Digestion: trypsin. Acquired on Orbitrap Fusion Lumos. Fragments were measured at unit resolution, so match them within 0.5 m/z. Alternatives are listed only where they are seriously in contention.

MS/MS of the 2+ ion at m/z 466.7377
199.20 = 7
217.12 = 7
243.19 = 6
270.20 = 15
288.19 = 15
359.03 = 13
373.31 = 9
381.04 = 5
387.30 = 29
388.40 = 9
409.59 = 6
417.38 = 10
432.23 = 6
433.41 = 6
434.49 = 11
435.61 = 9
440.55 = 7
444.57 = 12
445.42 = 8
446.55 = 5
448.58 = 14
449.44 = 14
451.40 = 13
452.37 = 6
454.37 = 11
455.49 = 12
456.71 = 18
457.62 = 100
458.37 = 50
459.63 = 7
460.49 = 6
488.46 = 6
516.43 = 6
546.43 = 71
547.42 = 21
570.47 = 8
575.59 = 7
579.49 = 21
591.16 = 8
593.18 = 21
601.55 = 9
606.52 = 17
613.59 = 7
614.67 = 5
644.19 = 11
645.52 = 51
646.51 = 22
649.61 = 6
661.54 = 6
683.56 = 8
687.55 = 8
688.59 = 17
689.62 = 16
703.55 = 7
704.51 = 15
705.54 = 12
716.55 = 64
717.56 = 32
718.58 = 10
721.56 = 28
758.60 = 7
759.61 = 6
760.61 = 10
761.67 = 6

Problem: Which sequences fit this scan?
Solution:
* DTAVEELR | 0.99

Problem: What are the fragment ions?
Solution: b2-H2O (199.20), b2 (217.12), b3-H2O (270.20), b3 or y2 (288.19), y6++ (359.03), b4 (387.30), b4 13C (388.40), y3 (417.38), parent-H2O++ (457.62), b5 (516.43), y4 (546.43), y4 13C (547.42), y5 (645.52), y5 13C (646.51), y6 (716.55), y6 13C (717.56), b7 (758.60)